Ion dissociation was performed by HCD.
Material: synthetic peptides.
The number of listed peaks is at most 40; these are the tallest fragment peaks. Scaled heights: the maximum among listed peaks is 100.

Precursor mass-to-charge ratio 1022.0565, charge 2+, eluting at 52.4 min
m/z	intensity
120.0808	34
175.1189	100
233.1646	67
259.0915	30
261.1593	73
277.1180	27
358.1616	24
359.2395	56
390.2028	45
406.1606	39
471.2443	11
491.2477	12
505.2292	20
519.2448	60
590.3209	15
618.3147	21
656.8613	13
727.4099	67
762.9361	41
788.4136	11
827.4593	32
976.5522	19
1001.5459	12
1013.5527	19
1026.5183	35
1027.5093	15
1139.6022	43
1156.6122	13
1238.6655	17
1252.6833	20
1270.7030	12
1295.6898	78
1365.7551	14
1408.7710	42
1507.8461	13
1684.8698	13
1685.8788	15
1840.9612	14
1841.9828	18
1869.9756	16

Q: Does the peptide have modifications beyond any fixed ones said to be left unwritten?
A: Yes, record carbamidomethylation on C10.

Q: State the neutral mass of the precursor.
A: The neutral mass is 2042.098 Da, from (m/z − 1.00728) × 2.

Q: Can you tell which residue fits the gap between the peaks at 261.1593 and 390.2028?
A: Observed 129.0435, residue mass 129.0426, matched to glutamate (E).

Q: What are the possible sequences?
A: LFEEVLGVIC(+57.02)RPAAEALR
Certainty: firm
Runners-up: none

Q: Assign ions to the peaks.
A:
* 120.0808 = immonium F
* 175.1189 = y1
* 233.1646 = a2
* 259.0915 = int. EE
* 261.1593 = b2
* 277.1180 = int. FE
* 358.1616 = int. EEV
* 359.2395 = y3
* 390.2028 = b3
* 406.1606 = int. FEE
* 471.2443 = int. EEVL
* 491.2477 = a4
* 505.2292 = int. FEEV
* 519.2448 = b4
* 590.3209 = a5
* 618.3147 = b5
* 656.8613 = y12++
* 727.4099 = y7
* 762.9361 = y14++
* 788.4136 = b7
* 827.4593 = y15++
* 1026.5183 = y9-NH3
* 1139.6022 = y10-NH3
* 1238.6655 = y11-NH3
* 1295.6898 = y12-NH3
* 1408.7710 = y13-NH3
* 1507.8461 = y14-NH3
* 1684.8698 = b15
* 1685.8788 = b15 M+1

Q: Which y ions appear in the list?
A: y1, y3, y7, y12, y14 and y15.